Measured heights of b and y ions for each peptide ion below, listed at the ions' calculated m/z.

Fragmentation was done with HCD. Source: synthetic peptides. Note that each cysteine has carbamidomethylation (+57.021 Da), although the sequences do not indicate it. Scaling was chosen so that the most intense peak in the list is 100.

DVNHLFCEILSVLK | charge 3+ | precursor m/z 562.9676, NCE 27
[
1. 147.113 Th / 32 (y1)
2. 260.197 Th / 33 (y2)
3. 446.297 Th / 71 (y4)
4. 466.204 Th / 17 (b4)
5. 481.273 Th / 22 (y8^2+)
6. 508.219 Th / 18 (b8^2+)
7. 554.807 Th / 33 (y9^2+)
8. 559.381 Th / 100 (y5)
9. 579.289 Th / 45 (b5)
10. 672.465 Th / 55 (y6)
11. 726.357 Th / 61 (b6)
12. 736.900 Th / 46 (y12^2+)
13. 801.508 Th / 36 (y7)
14. 886.388 Th / 24 (b7)
15. 961.539 Th / 24 (y8)
16. 1015.430 Th / 87 (b8)
17. 1128.514 Th / 27 (b9)
]

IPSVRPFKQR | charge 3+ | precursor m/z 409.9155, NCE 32
[
1. 175.119 Th / 11 (y1)
2. 303.178 Th / 1 (y2)
3. 416.251 Th / 2 (y6^2+)
4. 431.272 Th / 1 (y3)
5. 465.785 Th / 11 (y7^2+)
6. 509.301 Th / 88 (y8^2+)
7. 557.828 Th / 100 (y9^2+)
8. 675.394 Th / 11 (y5)
]

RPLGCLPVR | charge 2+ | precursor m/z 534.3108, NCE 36
[
1. 175.119 Th / 93 (y1)
2. 254.161 Th / 2 (b2)
3. 292.652 Th / 2 (b5^2+)
4. 349.194 Th / 5 (b6^2+)
5. 367.245 Th / 2 (b3)
6. 371.240 Th / 12 (y3)
7. 397.721 Th / 10 (b7^2+)
8. 456.260 Th / 21 (y8^2+)
9. 484.324 Th / 4 (y4)
10. 584.297 Th / 20 (b5)
11. 644.355 Th / 2 (y5)
12. 697.381 Th / 56 (b6)
13. 701.376 Th / 36 (y6)
14. 794.434 Th / 2 (b7)
15. 814.460 Th / 22 (y7)
16. 893.503 Th / 28 (b8)
17. 911.513 Th / 100 (y8)
]

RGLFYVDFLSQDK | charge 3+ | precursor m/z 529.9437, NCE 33
[
1. 147.113 Th / 5 (y1)
2. 262.140 Th / 18 (y2)
3. 295.661 Th / 1 (y5^2+)
4. 319.176 Th / 1 (b5^2+)
5. 327.214 Th / 7 (b3)
6. 368.711 Th / 1 (b6^2+)
7. 369.195 Th / 2 (y6^2+)
8. 390.198 Th / 8 (y3)
9. 474.282 Th / 68 (b4)
10. 477.230 Th / 73 (y4)
11. 590.314 Th / 39 (y5)
12. 637.346 Th / 100 (b5)
13. 736.414 Th / 10 (b6)
14. 737.383 Th / 24 (y6)
15. 851.441 Th / 42 (b7)
16. 852.410 Th / 51 (y7)
17. 951.478 Th / 4 (y8)
18. 998.509 Th / 9 (b8)
]

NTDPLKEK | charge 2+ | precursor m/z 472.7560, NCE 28
[
1. 147.113 Th / 9 (y1)
2. 216.098 Th / 45 (b2)
3. 276.155 Th / 7 (y2)
4. 307.697 Th / 13 (y5^2+)
5. 331.125 Th / 9 (b3)
6. 365.211 Th / 5 (y6^2+)
7. 404.250 Th / 8 (y3)
8. 415.735 Th / 20 (y7^2+)
9. 428.178 Th / 1 (b4)
10. 517.334 Th / 3 (y4)
11. 541.262 Th / 1 (b5)
12. 614.387 Th / 100 (y5)
13. 729.414 Th / 54 (y6)
14. 798.399 Th / 5 (b7)
15. 830.462 Th / 11 (y7)
]

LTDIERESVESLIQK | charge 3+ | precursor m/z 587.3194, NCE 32
[
1. 147.113 Th / 28 (y1)
2. 215.139 Th / 26 (b2)
3. 275.171 Th / 23 (y2)
4. 330.166 Th / 8 (b3)
5. 388.255 Th / 13 (y3)
6. 443.250 Th / 1 (b4)
7. 501.340 Th / 3 (y4)
8. 522.272 Th / 1 (b9^2+)
9. 588.372 Th / 11 (y5)
10. 594.833 Th / 5 (y10^2+)
11. 659.354 Th / 13 (y11^2+)
12. 715.896 Th / 27 (y12^2+)
13. 717.414 Th / 11 (y6)
14. 773.410 Th / 100 (y13^2+)
15. 816.483 Th / 2 (y7)
16. 823.933 Th / 74 (y14^2+)
17. 903.515 Th / 2 (y8)
18. 944.468 Th / 4 (b8)
19. 1032.557 Th / 2 (y9)
20. 1043.537 Th / 4 (b9)
21. 1259.611 Th / 7 (b11)
22. 1372.695 Th / 7 (b12)
]

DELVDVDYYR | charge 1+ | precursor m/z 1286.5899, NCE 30
[
1. 175.119 Th / 27 (y1)
2. 245.077 Th / 11 (b2)
3. 338.182 Th / 6 (y2)
4. 358.161 Th / 20 (b3)
5. 457.229 Th / 13 (b4)
6. 501.246 Th / 90 (y3)
7. 572.256 Th / 13 (b5)
8. 616.273 Th / 10 (y4)
9. 671.325 Th / 6 (b6)
10. 715.341 Th / 100 (y5)
11. 830.368 Th / 8 (y6)
12. 929.436 Th / 9 (y7)
13. 1042.520 Th / 14 (y8)
14. 1171.563 Th / 39 (y9)
]

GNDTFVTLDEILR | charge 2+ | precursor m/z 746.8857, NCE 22
[
1. 172.072 Th / 6 (b2)
2. 175.119 Th / 8 (y1)
3. 287.099 Th / 9 (b3)
4. 288.203 Th / 8 (y2)
5. 388.146 Th / 23 (b4)
6. 401.287 Th / 5 (y3)
7. 530.330 Th / 7 (y4)
8. 535.215 Th / 23 (b5)
9. 553.316 Th / 1 (y9^2+)
10. 603.840 Th / 2 (y10^2+)
11. 634.283 Th / 27 (b6)
12. 645.357 Th / 30 (y5)
13. 661.354 Th / 2 (y11^2+)
14. 735.331 Th / 7 (b7)
15. 758.441 Th / 26 (y6)
16. 848.415 Th / 6 (b8)
17. 859.488 Th / 100 (y7)
18. 958.557 Th / 74 (y8)
19. 963.442 Th / 2 (b9)
20. 1092.484 Th / 2 (b10)
21. 1105.625 Th / 35 (y9)
22. 1205.568 Th / 2 (b11)
23. 1206.673 Th / 10 (y10)
24. 1318.652 Th / 2 (b12)
25. 1321.700 Th / 4 (y11)
]

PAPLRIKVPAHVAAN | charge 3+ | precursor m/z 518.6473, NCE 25
[
1. 133.061 Th / 15 (y1)
2. 169.097 Th / 31 (b2)
3. 204.098 Th / 7 (y2)
4. 275.135 Th / 4 (y3)
5. 340.180 Th / 4 (y7^2+)
6. 374.203 Th / 2 (y4)
7. 388.761 Th / 4 (b7^2+)
8. 389.714 Th / 2 (y8^2+)
9. 438.295 Th / 14 (b8^2+)
10. 590.869 Th / 9 (b11^2+)
11. 640.404 Th / 12 (b12^2+)
12. 675.922 Th / 11 (b13^2+)
13. 679.352 Th / 10 (y7)
14. 693.422 Th / 100 (y13^2+)
15. 711.441 Th / 14 (b14^2+)
16. 728.941 Th / 14 (y14^2+)
17. 776.514 Th / 1 (b7)
18. 778.421 Th / 2 (y8)
19. 875.583 Th / 2 (b8)
]

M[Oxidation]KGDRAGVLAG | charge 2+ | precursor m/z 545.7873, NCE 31
[
1. 147.076 Th / 25 (y2)
2. 260.160 Th / 11 (y3)
3. 276.138 Th / 11 (b2)
4. 333.159 Th / 1 (b3)
5. 366.677 Th / 4 (b7^2+)
6. 416.211 Th / 39 (b8^2+)
7. 448.186 Th / 3 (b4)
8. 472.270 Th / 4 (y10^2+)
9. 472.753 Th / 100 (b9^2+)
10. 508.271 Th / 72 (b10^2+)
11. 604.287 Th / 2 (b5)
12. 643.389 Th / 4 (y7)
13. 675.324 Th / 2 (b6)
14. 732.346 Th / 3 (b7)
15. 758.416 Th / 4 (y8)
16. 815.437 Th / 42 (y9)
17. 831.414 Th / 27 (b8)
18. 943.532 Th / 4 (y10)
19. 944.498 Th / 16 (b9)
]

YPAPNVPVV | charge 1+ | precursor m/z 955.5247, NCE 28
[
1. 261.123 Th / 5 (b2)
2. 314.207 Th / 26 (y3)
3. 332.160 Th / 5 (b3)
4. 413.276 Th / 6 (y4)
5. 429.213 Th / 4 (b4)
6. 543.256 Th / 11 (b5)
7. 624.372 Th / 30 (y6)
8. 642.325 Th / 100 (b6)
9. 695.409 Th / 6 (y7)
10. 739.377 Th / 4 (b7)
11. 792.461 Th / 4 (y8)
12. 838.446 Th / 11 (b8)
]